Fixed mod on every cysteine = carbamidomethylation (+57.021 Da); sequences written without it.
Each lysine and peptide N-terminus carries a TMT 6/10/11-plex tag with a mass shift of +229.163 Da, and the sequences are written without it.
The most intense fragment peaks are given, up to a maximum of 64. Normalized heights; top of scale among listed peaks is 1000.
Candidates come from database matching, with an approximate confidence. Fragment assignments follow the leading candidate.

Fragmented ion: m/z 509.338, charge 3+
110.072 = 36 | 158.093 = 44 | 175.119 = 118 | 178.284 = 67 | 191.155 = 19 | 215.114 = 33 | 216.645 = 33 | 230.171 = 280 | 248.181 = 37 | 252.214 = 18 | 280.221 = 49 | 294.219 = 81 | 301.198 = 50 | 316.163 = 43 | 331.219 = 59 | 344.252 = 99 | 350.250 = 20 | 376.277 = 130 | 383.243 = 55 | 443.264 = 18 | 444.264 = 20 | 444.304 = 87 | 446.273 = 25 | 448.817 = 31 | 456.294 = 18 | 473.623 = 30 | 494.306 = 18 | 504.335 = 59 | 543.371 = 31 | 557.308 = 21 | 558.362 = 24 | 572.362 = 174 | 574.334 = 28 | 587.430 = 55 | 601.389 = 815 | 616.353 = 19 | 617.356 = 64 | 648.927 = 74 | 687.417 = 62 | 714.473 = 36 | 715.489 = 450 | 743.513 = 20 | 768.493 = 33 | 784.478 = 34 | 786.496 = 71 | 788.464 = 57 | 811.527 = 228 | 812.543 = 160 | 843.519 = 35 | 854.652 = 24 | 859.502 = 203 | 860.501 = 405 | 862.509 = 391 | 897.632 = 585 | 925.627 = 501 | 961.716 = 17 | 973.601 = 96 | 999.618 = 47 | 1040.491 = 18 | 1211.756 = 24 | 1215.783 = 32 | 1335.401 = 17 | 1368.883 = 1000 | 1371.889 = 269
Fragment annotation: 376.277 is y1 | 504.335 is y2 | 601.389 is y3 | 301.198 is y3(2+) | 714.473 is y4 | 811.527 is y5 | 587.430 is b1 | 294.219 is b1(2+) | 715.489 is b2 | 812.543 is b3 | 925.627 is b4 | 897.632 is a4 | 230.171 is intact tag
Leading candidate: KQPLPQK [0.99]
Modifications: only the fixed ones; Elemental formula: C62[13C]12H127N14[15N]3O16; Monoisotopic mass: 1524.9960 Da; Bonds covered: 6 of 6; Source protein: Ketohexokinase (Khk, P97328); Taxon: Mus musculus; Neutral mass: 1524.992 Da; Peptide ends: one end was not made by the enzyme; Residues whose order the peaks leave open: none

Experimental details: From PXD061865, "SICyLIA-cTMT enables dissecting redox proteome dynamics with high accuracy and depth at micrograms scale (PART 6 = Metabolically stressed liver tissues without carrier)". Taxon: Mus musculus. Sample details: strain: C57BL/6J background; material: liver; tmt channels: wild type and ob/ob mouse livers. Digestion: trypsin. What were the spectra measured on? Orbitrap Fusion Lumos. Fragment peaks have been charge-reduced to 1+ wherever their charge could be determined.